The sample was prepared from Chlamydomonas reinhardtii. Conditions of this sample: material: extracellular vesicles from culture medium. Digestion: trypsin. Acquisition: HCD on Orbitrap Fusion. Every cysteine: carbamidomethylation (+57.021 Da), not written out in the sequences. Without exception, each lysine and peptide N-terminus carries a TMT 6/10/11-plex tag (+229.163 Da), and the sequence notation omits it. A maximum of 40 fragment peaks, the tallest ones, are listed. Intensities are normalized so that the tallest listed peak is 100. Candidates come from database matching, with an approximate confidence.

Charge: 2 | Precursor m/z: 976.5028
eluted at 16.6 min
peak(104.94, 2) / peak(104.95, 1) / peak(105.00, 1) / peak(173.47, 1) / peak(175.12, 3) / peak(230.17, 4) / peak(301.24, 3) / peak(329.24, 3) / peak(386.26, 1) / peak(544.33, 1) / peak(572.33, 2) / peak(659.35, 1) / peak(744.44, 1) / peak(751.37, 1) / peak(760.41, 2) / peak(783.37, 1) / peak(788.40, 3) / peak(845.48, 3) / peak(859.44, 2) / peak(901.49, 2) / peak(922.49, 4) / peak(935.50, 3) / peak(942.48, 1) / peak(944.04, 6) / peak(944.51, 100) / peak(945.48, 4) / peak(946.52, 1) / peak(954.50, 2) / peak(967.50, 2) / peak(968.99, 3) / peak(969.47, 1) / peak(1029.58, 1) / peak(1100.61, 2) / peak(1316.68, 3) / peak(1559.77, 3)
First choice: VGGESEAM(+15.99)TTATNAVLR (0.90)
Modifications: oxidation on M8; Formula: C77[13C]4H139N22[15N]O30S; Calculated monoisotopic mass: 1950.9883 Da; Error: +1.4 ppm; Bonds covered: 10 of 16; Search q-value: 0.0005; Organism: Chlamydomonas reinhardtii; Measured neutral mass: 1950.991 Da
Fragment annotation:
944.51  precursor-CH4SO++
230.17  whole tag
301.24  a1+
845.48  y8+
329.24  b1+
1559.77  y16-CH4SO+
175.12  y1+
1316.68  y13-CH4SO+
788.40  b6+
967.50  precursor-H2O++
1100.61  y11-CH4SO+
859.44  b7+
572.33  b4+
760.41  a6+
1029.58  y10-CH4SO+
946.52  y9+
744.44  y7+
386.26  b2+
659.35  b5+
544.33  a4+